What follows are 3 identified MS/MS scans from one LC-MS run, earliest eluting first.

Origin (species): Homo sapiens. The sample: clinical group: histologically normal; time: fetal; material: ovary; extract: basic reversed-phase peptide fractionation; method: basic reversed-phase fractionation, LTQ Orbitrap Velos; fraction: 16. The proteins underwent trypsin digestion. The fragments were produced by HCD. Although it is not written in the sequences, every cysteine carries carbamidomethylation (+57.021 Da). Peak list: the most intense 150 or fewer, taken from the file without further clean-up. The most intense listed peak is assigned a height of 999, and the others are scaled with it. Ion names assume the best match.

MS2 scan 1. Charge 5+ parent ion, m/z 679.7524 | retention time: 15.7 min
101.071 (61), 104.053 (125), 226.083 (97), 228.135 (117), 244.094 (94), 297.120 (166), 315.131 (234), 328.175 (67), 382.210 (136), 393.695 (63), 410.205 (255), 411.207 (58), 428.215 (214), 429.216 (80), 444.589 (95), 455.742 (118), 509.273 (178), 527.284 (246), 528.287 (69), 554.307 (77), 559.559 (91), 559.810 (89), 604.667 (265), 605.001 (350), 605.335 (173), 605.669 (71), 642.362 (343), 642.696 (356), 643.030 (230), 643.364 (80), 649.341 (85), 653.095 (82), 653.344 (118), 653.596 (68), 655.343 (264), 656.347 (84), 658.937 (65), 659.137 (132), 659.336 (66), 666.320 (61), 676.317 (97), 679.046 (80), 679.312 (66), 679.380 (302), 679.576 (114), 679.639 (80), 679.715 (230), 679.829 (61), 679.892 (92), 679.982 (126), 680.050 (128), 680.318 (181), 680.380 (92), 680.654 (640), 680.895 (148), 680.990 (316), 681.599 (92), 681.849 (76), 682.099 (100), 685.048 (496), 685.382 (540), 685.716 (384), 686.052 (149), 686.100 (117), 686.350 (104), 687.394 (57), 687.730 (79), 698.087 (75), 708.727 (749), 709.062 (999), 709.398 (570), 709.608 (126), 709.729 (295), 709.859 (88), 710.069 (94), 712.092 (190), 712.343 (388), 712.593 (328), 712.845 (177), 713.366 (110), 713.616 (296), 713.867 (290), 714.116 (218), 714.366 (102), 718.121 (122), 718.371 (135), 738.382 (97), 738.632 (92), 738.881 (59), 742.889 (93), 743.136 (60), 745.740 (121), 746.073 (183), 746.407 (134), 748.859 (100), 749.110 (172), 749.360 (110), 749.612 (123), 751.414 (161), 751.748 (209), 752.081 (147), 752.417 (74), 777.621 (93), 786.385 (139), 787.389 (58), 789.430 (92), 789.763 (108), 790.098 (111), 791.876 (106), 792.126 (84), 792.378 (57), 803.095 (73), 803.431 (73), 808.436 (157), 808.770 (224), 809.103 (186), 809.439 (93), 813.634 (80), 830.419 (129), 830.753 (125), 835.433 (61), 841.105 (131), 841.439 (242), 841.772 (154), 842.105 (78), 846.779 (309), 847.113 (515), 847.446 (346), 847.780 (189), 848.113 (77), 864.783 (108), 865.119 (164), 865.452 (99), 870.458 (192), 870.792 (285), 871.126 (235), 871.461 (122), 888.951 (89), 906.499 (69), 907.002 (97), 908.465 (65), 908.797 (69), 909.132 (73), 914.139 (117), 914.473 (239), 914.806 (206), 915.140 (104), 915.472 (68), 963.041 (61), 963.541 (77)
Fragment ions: y16²⁺ 906.499; y16³⁺ 604.667; y17²⁺ +L 963.041; y17³⁺ 642.362; y18³⁺ +Q 685.048; y19³⁺ +A 708.727; y20³⁺ +Q 751.414; y21³⁺ +N 789.430; y22³⁺ +G 808.436; y23³⁺ +D 846.779; y24³⁺ +A 870.458; y25³⁺ +M 914.139; b2 +EN 244.094; b3 +A 315.131; b4 +L 428.215; b5 +V 527.284; b6 +Q 655.343; b7 +M 786.385; b2-H2O 226.083; b3-H2O 297.120; b4-H2O 410.205; b5-H2O 509.273; imm Q 101.071; imm M 104.053; b4-H2O 13C 411.207; b4 13C 429.216; b5 13C 528.287; y16³⁺ 13C 605.001; y16³⁺ 13C2 605.335; y16³⁺ 13C3 605.669; y17³⁺ 13C 642.696; y17³⁺ 13C2 643.030; y17³⁺ 13C3 643.364; b6 13C 656.347; y18³⁺ 13C 685.382; y18³⁺ 13C2 685.716; y18³⁺ 13C3 686.052; y19³⁺ 13C 709.062; y19³⁺ 13C2 709.398; y19³⁺ 13C3 709.729; y20³⁺ 13C 751.748; y20³⁺ 13C2 752.081; y20³⁺ 13C3 752.417; b7 13C 787.389; y21³⁺ 13C 789.763; y21³⁺ 13C2 790.098; y22³⁺ 13C 808.770; y22³⁺ 13C2 809.103; y22³⁺ 13C3 809.439; y23³⁺ 13C 847.113; y23³⁺ 13C2 847.446; y23³⁺ 13C3 847.780; y24³⁺ 13C 870.792; y24³⁺ 13C2 871.126; y24³⁺ 13C3 871.461; y16²⁺ 13C 907.002; y25³⁺ 13C 914.473; y25³⁺ 13C2 914.806; y25³⁺ 13C3 915.140; y17²⁺ 13C 963.541
Peptide: ENALVQMADGNQAQLAM(ox)SHLNGHKLHGKPIR
Match confidence: 0.99

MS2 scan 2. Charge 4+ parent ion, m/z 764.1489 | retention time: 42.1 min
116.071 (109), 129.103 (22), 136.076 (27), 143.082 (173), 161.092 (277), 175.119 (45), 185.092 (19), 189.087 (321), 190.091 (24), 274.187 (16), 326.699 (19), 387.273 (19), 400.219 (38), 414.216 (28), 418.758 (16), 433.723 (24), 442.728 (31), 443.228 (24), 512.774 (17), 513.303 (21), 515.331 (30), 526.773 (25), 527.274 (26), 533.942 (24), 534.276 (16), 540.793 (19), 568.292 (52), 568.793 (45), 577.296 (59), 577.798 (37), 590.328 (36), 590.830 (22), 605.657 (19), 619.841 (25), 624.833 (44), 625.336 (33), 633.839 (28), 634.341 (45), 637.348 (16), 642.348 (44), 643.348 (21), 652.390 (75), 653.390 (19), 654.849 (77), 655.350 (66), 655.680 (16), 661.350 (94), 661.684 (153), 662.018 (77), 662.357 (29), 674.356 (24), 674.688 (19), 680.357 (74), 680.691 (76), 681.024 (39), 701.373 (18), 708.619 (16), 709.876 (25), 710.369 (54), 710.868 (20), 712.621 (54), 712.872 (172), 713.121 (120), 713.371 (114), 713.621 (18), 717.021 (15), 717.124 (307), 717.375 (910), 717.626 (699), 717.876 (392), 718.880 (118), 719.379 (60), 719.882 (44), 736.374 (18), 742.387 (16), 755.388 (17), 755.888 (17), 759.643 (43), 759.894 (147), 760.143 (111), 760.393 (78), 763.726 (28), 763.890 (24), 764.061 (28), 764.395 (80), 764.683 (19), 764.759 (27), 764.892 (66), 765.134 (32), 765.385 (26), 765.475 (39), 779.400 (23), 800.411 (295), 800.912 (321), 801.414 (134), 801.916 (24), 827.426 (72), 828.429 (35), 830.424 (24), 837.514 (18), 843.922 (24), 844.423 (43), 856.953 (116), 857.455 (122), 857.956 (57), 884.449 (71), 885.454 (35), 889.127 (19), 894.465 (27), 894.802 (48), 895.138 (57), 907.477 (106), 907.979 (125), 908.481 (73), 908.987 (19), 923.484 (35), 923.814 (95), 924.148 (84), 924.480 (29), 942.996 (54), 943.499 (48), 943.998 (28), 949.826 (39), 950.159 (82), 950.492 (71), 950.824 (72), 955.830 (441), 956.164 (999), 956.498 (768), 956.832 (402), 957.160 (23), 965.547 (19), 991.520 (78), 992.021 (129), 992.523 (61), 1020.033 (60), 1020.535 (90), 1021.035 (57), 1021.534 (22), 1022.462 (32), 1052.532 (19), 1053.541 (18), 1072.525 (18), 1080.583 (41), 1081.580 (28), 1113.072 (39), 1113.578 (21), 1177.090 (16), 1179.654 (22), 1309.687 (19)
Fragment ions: y1 +R 175.119; y2 +V 274.187; y3 +L 387.273; y4 +Q 515.331; y5 +H 652.390; y5²⁺ 326.699; y7²⁺ +AI 418.758; y8 +E 965.547; y9 +D 1080.583; y9²⁺ 540.793; y10 +V 1179.654; y10²⁺ 590.328; y11²⁺ +E 654.849; y13²⁺ +YQ 800.411; y13³⁺ 533.942; y14²⁺ +L 856.953; y15²⁺ +T 907.477; y16²⁺ +A 942.996; y17²⁺ +P 991.520; y17³⁺ 661.350; y18²⁺ +G 1020.033; y18³⁺ 680.357; y21²⁺ +EGQ 1177.090; y24³⁺ +SKL 894.465; y25³⁺ +S 923.484; y26³⁺ +P 955.830; y26⁴⁺ 717.124; y27⁴⁺ +T 742.387; b2 +ST 189.087; b8 830.424; b11 +GQG 1072.525; y12-H2O²⁺ 709.876; y12-NH3²⁺ 710.369; a2 161.092; p-H2O⁴⁺ 759.643; p-NH3⁴⁺ 759.894; internal-PSSK 400.219; internal-PSSKL 513.303; internal-PSSKLE 642.348; internal-PATLYQ 674.356; imm Y 136.076; b2 13C 190.091; y13³⁺ 13C 534.276; y10²⁺ 13C 590.830; internal-PSSKLE 13C 643.348; y5 13C 653.390; y11²⁺ 13C 655.350; y17³⁺ 13C 661.684; y17³⁺ 13C2 662.018; y17³⁺ 13C3 662.357; y18³⁺ 13C 680.691; y18³⁺ 13C2 681.024; y12-NH3²⁺ 13C 710.868; y26⁴⁺ 13C 717.375; y26⁴⁺ 13C2 717.626; y26⁴⁺ 13C3 717.876; p-NH3⁴⁺ 13C 760.143; p-NH3⁴⁺ 13C2 760.393; y13²⁺ 13C 800.912; y13²⁺ 13C2 801.414; y13²⁺ 13C3 801.916; y14²⁺ 13C 857.455; y14²⁺ 13C2 857.956; y24³⁺ 13C 894.802; y24³⁺ 13C2 895.138; y15²⁺ 13C 907.979; y15²⁺ 13C2 908.481; y15²⁺ 13C3 908.987; y25³⁺ 13C 923.814; y25³⁺ 13C2 924.148; y25³⁺ 13C3 924.480; y16²⁺ 13C 943.499; y16²⁺ 13C2 943.998; y26³⁺ 13C 956.164; y26³⁺ 13C2 956.498; y26³⁺ 13C3 956.832; y17²⁺ 13C 992.021; y17²⁺ 13C2 992.523; y18²⁺ 13C 1020.535; y18²⁺ 13C2 1021.035; y18²⁺ 13C3 1021.534; y9 13C 1081.580
Peptide: STPSSKLEGQGPATLYQEVDEAIHQLVR
Match confidence: 0.99

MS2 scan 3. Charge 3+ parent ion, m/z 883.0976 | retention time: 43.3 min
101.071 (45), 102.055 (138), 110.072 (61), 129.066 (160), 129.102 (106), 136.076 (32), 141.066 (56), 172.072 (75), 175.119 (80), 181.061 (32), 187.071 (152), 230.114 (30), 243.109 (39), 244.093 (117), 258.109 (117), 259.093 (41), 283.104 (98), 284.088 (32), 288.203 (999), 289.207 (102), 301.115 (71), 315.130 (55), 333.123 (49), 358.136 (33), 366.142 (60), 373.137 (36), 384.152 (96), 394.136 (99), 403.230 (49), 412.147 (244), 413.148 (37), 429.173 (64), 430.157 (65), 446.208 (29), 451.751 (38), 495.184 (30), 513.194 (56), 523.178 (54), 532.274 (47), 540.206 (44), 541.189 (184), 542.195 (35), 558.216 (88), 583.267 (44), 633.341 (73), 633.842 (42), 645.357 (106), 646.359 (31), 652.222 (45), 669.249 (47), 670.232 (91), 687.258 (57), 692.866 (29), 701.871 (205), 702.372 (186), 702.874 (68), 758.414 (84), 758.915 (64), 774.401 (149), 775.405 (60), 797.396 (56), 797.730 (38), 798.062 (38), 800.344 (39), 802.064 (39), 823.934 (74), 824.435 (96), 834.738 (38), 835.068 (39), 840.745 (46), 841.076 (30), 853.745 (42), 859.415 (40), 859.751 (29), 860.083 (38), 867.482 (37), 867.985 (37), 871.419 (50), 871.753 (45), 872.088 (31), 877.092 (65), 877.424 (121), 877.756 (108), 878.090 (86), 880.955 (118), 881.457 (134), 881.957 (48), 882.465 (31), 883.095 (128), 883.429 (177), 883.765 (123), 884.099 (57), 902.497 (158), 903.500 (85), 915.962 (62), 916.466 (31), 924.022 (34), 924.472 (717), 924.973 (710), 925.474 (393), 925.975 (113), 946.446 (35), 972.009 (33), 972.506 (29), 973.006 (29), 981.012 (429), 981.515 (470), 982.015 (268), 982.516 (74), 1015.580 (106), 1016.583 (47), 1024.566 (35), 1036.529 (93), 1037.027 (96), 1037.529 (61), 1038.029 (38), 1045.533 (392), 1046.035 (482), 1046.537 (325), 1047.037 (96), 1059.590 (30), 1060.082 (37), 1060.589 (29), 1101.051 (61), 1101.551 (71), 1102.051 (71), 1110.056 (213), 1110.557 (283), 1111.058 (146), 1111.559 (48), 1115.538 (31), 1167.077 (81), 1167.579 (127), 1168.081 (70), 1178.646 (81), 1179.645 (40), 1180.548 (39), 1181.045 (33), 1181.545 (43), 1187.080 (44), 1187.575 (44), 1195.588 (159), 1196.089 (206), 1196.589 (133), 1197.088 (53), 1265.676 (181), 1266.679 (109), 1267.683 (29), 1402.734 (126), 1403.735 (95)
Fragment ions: y1 +R 175.119; y2 +L 288.203; y3 +D 403.230; y4 +E 532.274; y5 +I 645.357; y6 +E 774.401; y7 +K 902.497; y7²⁺ 451.751; y8 +I 1015.580; y9 +Y 1178.646; y10 +S 1265.676; y10²⁺ 633.341; y11 +H 1402.734; y11²⁺ 701.871; y12²⁺ +I 758.414; y13²⁺ +M 823.934; y14²⁺ +N 880.955; y15²⁺ +S 924.472; y16²⁺ +I 981.012; y17²⁺ +E 1045.533; y18²⁺ +E 1110.056; y19²⁺ +N 1167.077; y20²⁺ +G 1195.588; y20³⁺ 797.396; y22³⁺ +GE 859.415; b2 +AG 129.066; b3 +E 258.109; b4 +G 315.130; b5 +N 429.173; b6 +E 558.216; b7 +E 687.258; b8 +I 800.344; b21²⁺ 1180.548; y11-H2O²⁺ 692.866; y15-NH3²⁺ 915.962; y16-H2O²⁺ 972.009; y17-H2O²⁺ 1036.529; y18-H2O²⁺ 1101.051; y20-NH3²⁺ 1187.080; b5-NH3 412.147; b6-H2O 540.206; b6-NH3 541.189; b7-H2O 669.249; b7-NH3 670.232; a2 101.071; a3 230.114; p-H2O³⁺ 877.092; p-NH3³⁺ 877.424; p³⁺ 883.095; internal-GN 172.072; internal-GE 187.071; internal-NE 244.093; internal-EE 259.093; internal-EGN-H2O 283.104; internal-EGN 301.115; internal-SNM 333.123; internal-GEGN 358.136; internal-NEE 373.137; internal-EGNE 430.157; internal-ISNM 446.208; imm E 102.055; imm H 110.072; imm Y 136.076; y2 13C 289.207; b5-NH3 13C 413.148; b6-NH3 13C 542.195; y10²⁺ 13C 633.842; y5 13C 646.359; y11²⁺ 13C 702.372; y11²⁺ 13C2 702.874; y12²⁺ 13C 758.915; y6 13C 775.405; y20³⁺ 13C 797.730; y20³⁺ 13C2 798.062; y13²⁺ 13C 824.435; y22³⁺ 13C 859.751; y22³⁺ 13C2 860.083; p-NH3³⁺ 13C 877.756; p-NH3³⁺ 13C2 878.090; y14²⁺ 13C 881.457; y14²⁺ 13C2 881.957; y14²⁺ 13C3 882.465; p³⁺ 13C 883.429; p³⁺ 13C2 883.765; p³⁺ 13C3 884.099; y7 13C 903.500; y15-NH3²⁺ 13C 916.466; y15²⁺ 13C 924.973; y15²⁺ 13C2 925.474; y15²⁺ 13C3 925.975; y16-H2O²⁺ 13C 972.506; y16-H2O²⁺ 13C2 973.006; y16²⁺ 13C 981.515; y16²⁺ 13C2 982.015; y16²⁺ 13C3 982.516; y8 13C 1016.583; y17-H2O²⁺ 13C 1037.027; y17-H2O²⁺ 13C2 1037.529; y17-H2O²⁺ 13C3 1038.029; y17²⁺ 13C 1046.035; y17²⁺ 13C2 1046.537; y17²⁺ 13C3 1047.037; y18-H2O²⁺ 13C 1101.551; y18-H2O²⁺ 13C2 1102.051; y18²⁺ 13C 1110.557; y18²⁺ 13C2 1111.058; y18²⁺ 13C3 1111.559; y19²⁺ 13C 1167.579; y19²⁺ 13C2 1168.081; y9 13C 1179.645; b21²⁺ 13C 1181.045; b21²⁺ 13C2 1181.545; y20-NH3²⁺ 13C 1187.575; y20²⁺ 13C 1196.089; y20²⁺ 13C2 1196.589; y20²⁺ 13C3 1197.088; y10 13C 1266.679; y10 13C2 1267.683; y11 13C 1403.735
Peptide: AGEGNEEISNMIHSYIKEIEDLR
Match confidence: 0.99